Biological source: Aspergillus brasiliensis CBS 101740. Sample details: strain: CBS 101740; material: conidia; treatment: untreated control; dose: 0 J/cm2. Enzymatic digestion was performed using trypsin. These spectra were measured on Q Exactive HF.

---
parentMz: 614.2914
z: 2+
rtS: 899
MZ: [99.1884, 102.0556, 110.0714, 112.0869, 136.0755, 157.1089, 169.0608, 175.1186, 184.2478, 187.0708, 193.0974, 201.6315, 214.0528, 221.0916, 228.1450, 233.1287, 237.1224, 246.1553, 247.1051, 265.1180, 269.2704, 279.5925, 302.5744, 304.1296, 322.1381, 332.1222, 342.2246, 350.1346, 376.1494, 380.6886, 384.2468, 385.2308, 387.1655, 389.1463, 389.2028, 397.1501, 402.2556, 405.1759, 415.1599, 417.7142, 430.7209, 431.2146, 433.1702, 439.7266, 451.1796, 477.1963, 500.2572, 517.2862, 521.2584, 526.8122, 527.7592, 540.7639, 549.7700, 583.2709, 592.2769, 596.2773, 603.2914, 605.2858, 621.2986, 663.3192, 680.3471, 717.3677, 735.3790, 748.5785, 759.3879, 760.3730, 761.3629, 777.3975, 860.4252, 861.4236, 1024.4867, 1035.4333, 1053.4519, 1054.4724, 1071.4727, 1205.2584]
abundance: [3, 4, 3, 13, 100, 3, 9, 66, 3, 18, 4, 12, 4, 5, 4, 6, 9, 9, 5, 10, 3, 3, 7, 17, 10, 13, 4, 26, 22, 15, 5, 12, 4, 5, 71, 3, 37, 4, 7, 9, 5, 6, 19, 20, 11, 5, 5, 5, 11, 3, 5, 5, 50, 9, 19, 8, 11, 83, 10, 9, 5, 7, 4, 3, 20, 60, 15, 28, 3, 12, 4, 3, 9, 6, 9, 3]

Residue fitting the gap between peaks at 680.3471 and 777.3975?
Taking the difference yields 97.0504, in agreement with proline (P), residue mass 97.0528.

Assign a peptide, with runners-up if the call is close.
EGYTPYDARR - almost certain, 98%

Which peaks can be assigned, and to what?
ion	m/z
Y immonium	136.0755
precursor-H2O++	605.2858
y6++	389.2028
y1	175.1186
y6-NH3	760.3730
y9++	549.7700
y3	402.2556
y6	777.3975
b3	350.1346
int. PYD	376.1494
y6-H2O	759.3879
y7++	439.7266
b4-H2O	433.1702
b2	187.0708
y6-NH3++	380.6886
R-NH3 immonium	112.0869
b3-H2O	332.1222
y7-NH3	861.4236
y3-NH3	385.2308
y8++	521.2584
int. PYDAR	603.2914
b4	451.1796
a3	322.1381
int. YT	265.1180
int. YT-CO	237.1224
y5-NH3	663.3192
b9	1053.4519
b2-H2O	169.0608
y7-NH3++	431.2146
y9-H2O++	540.7639
y4-NH3	500.2572
y4	517.2862
y5	680.3471
y3-H2O	384.2468
y7-H2O++	430.7209
int. YT-H2O	247.1051
int. GY	221.0916
int. TPYD	477.1963
int. AR	228.1450
a1	102.0556
int. GY-CO	193.0974
y8-NH3	1024.4867
y1-H2O	157.1089

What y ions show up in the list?
y1, y3, y4, y5, y6, y7, y8 and y9.

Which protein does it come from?
Cholesterol oxidase (ASPBRDRAFT_204420, A0A1L9URA2), residues 1018 to 1027.